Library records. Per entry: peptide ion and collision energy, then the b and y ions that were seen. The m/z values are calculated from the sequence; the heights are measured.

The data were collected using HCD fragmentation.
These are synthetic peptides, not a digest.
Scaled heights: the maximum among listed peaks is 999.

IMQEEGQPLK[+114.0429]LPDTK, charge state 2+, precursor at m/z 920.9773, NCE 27
147.113 30 y(1)
245.132 50 b(2)
248.160 190 y(2)
363.187 30 y(3)
373.190 140 b(3)
460.240 769 y(4)
502.233 80 b(4)
513.303 20 y(8)++
573.324 380 y(5)
631.276 90 b(5)
688.297 40 b(6)
734.886 20 y(12)++
798.915 90 y(13)++
815.462 130 y(6)
816.356 160 b(7)
864.435 100 y(14)++
928.546 30 y(7)
1025.599 999 y(8)
1153.658 50 y(9)
1210.679 290 y(10)
1268.630 100 b(10)
1339.722 150 y(11)
1381.714 130 b(11)
1468.764 100 y(12)
1593.794 30 b(13)
1596.823 30 y(13)

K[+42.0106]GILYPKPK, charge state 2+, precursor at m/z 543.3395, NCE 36
147.113 100 y(1)
228.134 689 b(2)
244.166 999 y(2)
341.218 849 b(3)
372.261 130 y(3)
454.302 80 b(4)
469.313 619 y(4)
617.366 30 b(5)
632.377 310 y(5)
745.461 250 y(6)
858.545 140 y(7)
915.566 270 y(8)

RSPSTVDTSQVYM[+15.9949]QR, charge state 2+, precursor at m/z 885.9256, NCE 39
175.119 500 y(1)
244.140 190 b(2)
303.178 210 y(2)
372.188 50 b(7)++
579.791 50 b(11)++
628.341 190 b(6)
743.368 999 b(7)
844.416 90 b(8)
931.448 110 b(9)
1028.483 70 y(8)
1059.506 270 b(10)
1158.575 150 b(11)
1321.638 140 b(12)

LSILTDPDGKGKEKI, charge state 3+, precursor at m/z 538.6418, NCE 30
132.102 80 y(1)
201.123 460 b(2)
260.197 90 y(2)
314.207 120 b(3)
380.240 80 y(7)++
389.239 50 y(3)
427.292 30 b(4)
437.753 20 y(8)++
486.280 929 y(9)++
543.793 210 y(10)++
574.356 80 y(5)
594.317 809 y(11)++
643.366 30 b(6)
650.859 999 y(12)++
707.401 509 y(13)++
741.912 90 b(14)++
750.917 549 y(14)++
759.472 110 y(7)
874.499 30 y(8)
971.552 280 y(9)
1086.579 70 y(10)
1187.627 70 y(11)
1300.711 20 y(12)

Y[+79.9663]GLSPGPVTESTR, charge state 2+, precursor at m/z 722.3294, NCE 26
175.119 10 y(1)
301.058 70 b(2)
363.199 30 y(3)
395.209 20 y(7)++
414.142 150 b(3)
423.719 20 y(8)++
472.246 360 y(9)++
492.241 30 y(4)
501.174 280 b(4)
515.762 360 y(10)++
593.289 80 y(5)
598.227 20 b(5)
655.249 10 b(6)
789.410 70 y(7)
846.432 80 y(8)
851.370 20 b(8)
943.484 999 y(9)
1030.516 110 y(10)

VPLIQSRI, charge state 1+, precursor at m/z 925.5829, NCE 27
197.128 180 b(2)
288.203 140 y(2)
310.213 410 b(3)
375.235 160 y(3)
423.297 390 b(4)
551.355 470 b(5)
794.488 999 b(7)

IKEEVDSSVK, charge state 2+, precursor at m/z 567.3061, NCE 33
147.113 140 y(1)
242.186 140 b(2)
246.181 60 y(2)
333.213 70 y(3)
371.229 90 b(3)
420.245 240 y(4)
500.271 10 b(4)
510.764 659 y(9)++
535.272 140 y(5)
634.341 160 y(6)
714.367 20 b(6)
763.383 260 y(7)
888.431 20 b(8)
892.426 999 y(8)
987.499 10 b(9)
1020.521 110 y(9)

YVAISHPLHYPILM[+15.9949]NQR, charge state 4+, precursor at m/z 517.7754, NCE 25
175.119 39 y(1)
263.139 223 b(2)
334.176 39 b(3)
339.174 13 y(5)++
417.220 66 y(3)
426.893 26 b(11)+++
444.242 302 y(7)++
464.587 39 b(12)+++
466.583 26 y(11)+++
509.777 105 b(9)++
512.270 92 y(12)+++
525.774 79 y(8)++
541.280 131 y(13)+++
564.256 145 y(4)
578.975 79 y(14)+++
591.309 118 b(10)++
594.303 13 y(9)++
602.654 999 y(15)+++
635.677 184 y(16)+++
639.835 158 b(11)++
671.351 13 b(6)
677.340 210 y(5)
696.377 92 b(12)++
699.372 131 y(11)++
767.901 26 y(12)++
768.404 26 b(7)
790.424 26 y(6)
811.417 131 y(13)++
826.437 53 b(14)++
867.959 26 y(14)++
887.477 158 y(7)
1018.547 39 b(9)

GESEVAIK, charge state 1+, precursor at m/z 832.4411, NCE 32
147.113 320 y(1)
187.071 150 b(2)
260.197 480 y(2)
274.103 280 b(3)
331.234 879 y(3)
403.146 529 b(4)
430.302 370 y(4)
502.214 589 b(5)
573.251 999 b(6)
646.377 280 y(6)
686.336 200 b(7)

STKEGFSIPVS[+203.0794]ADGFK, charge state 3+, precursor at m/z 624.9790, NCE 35
147.113 300 y(1)
189.087 140 b(2)
294.181 170 y(2)
317.182 200 b(3)
351.203 999 y(3)
369.177 130 b(7)++
446.225 639 b(4)
466.230 400 y(4)
503.246 170 b(5)
537.267 360 y(5)
650.314 230 b(6)
737.346 320 b(7)
850.430 270 b(8)
1023.499 150 y(8)
1336.663 40 b(11)

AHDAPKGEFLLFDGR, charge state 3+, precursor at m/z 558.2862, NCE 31
175.119 50 y(1)
209.103 999 b(2)
232.140 989 y(2)
247.622 20 y(4)++
304.164 50 y(5)++
310.661 10 b(6)++
324.130 300 b(3)
339.172 20 b(7)++
347.167 240 y(3)
395.167 320 b(4)
403.693 140 b(8)++
477.227 220 b(9)++
492.220 40 b(5)
494.236 869 y(4)
498.761 30 y(8)++
533.769 210 b(10)++
590.311 60 b(11)++
591.319 70 y(10)++
607.320 919 y(5)
620.315 40 b(6)
639.846 290 y(11)++
675.364 110 y(12)++
677.337 20 b(7)
720.404 290 y(6)
732.878 300 y(13)++
801.407 10 y(14)++
806.379 60 b(8)
867.472 150 y(7)
953.448 80 b(9)
996.515 30 y(8)
1053.536 140 y(9)
1066.532 90 b(10)
1179.616 10 b(11)
1181.631 30 y(10)